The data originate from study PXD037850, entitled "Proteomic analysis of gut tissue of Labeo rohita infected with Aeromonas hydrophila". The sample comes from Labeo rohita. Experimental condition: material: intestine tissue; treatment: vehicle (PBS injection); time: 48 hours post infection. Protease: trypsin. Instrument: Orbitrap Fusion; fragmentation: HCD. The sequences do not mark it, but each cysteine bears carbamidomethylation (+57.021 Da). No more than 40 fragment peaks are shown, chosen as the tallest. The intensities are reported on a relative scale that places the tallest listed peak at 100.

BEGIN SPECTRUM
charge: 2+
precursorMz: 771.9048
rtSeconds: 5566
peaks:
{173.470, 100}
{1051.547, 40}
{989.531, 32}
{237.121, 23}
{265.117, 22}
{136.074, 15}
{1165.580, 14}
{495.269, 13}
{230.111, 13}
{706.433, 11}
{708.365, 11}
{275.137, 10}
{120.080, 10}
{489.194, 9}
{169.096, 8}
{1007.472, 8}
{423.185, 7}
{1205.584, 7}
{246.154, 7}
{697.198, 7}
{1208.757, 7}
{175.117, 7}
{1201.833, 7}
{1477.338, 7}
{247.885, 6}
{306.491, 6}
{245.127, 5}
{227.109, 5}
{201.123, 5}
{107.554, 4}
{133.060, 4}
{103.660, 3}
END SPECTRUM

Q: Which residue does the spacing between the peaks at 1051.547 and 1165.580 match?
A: A residue mass of 114.043, that of asparagine (N), matches the observed gap of 114.033.

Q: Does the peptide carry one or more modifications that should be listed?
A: No, none to report.

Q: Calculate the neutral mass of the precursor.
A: Taking the proton mass 1.00728 off the m/z and then multiplying by 2 gives 1541.795 Da.

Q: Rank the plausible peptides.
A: TYINPFVTFVDAR
Match probability: 99%

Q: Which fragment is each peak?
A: {"120.08": "immonium F", "136.07": "immonium Y", "175.12": "y_1", "237.12": "a_2", "246.15": "y_2", "265.12": "b_2", "708.37": "y_6", "1051.55": "y_9", "1165.58": "y_10"}

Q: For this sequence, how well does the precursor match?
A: theoretical_mz=771.9012; error=+4.7 ppm.

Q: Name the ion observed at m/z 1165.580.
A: m/z 1165.580 is due to y_10, that is, the last 10 residues (NPFVTFVDAR), charge 1+.

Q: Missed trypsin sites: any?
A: There are none.